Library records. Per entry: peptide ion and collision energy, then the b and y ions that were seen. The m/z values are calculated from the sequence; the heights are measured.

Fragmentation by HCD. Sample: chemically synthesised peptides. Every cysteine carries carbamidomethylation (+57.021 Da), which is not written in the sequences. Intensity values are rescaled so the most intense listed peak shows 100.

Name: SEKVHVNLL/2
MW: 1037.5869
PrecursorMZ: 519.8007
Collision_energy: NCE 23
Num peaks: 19
132.102 4 y1
217.082 14 b2
245.186 14 y2
340.690 1 b6++
345.177 2 b3
359.229 8 y3
397.711 39 b7++
411.763 7 y7++
444.245 8 b4
454.253 100 b8++
458.297 6 y4
476.285 2 y8++
581.304 15 b5
595.356 11 y5
680.373 23 b6
694.425 7 y6
794.416 19 b7
822.520 15 y7
907.500 7 b8

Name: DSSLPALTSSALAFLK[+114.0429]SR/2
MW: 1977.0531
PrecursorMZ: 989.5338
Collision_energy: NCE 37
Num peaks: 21
175.119 11 y1
203.066 6 b2
262.151 11 y2
290.098 18 b3
403.182 4 b4
500.235 2 b5
504.289 15 y3
571.272 4 b6
617.373 16 y4
684.356 1 b7
764.441 30 y5
788.446 3 y14++
835.478 47 y6
948.562 33 y7
1019.600 29 y8
1106.632 37 y9
1193.664 70 y10
1294.711 94 y11
1407.795 30 y12
1478.833 20 y13
1575.885 100 y14

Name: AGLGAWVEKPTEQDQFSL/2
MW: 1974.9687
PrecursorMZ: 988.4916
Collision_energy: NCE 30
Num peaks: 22
219.134 29 y2
299.171 30 b4
366.202 20 y3
370.208 71 b5
556.288 100 b6
655.356 62 b7
684.351 12 b13++
737.346 13 y6
741.865 37 b14++
784.399 45 b8
805.894 27 b15++
879.428 22 b16++
912.494 30 b9
1064.490 39 y9
1110.594 13 b11
1192.584 30 y10
1239.637 19 b12
1321.627 27 y11
1420.695 36 y12
1482.722 21 b14
1606.775 18 y13
1610.781 20 b15

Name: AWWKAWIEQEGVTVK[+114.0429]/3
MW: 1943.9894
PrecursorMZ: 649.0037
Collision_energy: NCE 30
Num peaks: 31
258.124 41 b2
261.156 100 y1
360.224 34 y2
415.211 2 b6++
437.735 1 y7++
444.203 5 b3
461.272 29 y3
471.753 1 b7++
502.256 1 y8++
536.274 4 b8++
560.340 5 y4
572.298 9 b4
617.362 16 y5
643.335 10 b5
664.825 4 b10++
693.336 3 b11++
746.404 11 y6
751.404 3 y12++
793.394 1 b13++
829.414 22 b6
844.444 11 y13++
874.463 5 y7
937.483 1 y14++
942.498 24 b7
1003.505 7 y8
1071.541 13 b8
1116.589 2 y9
1199.600 3 b9
1328.642 2 b10
1373.706 1 y11
1385.664 3 b11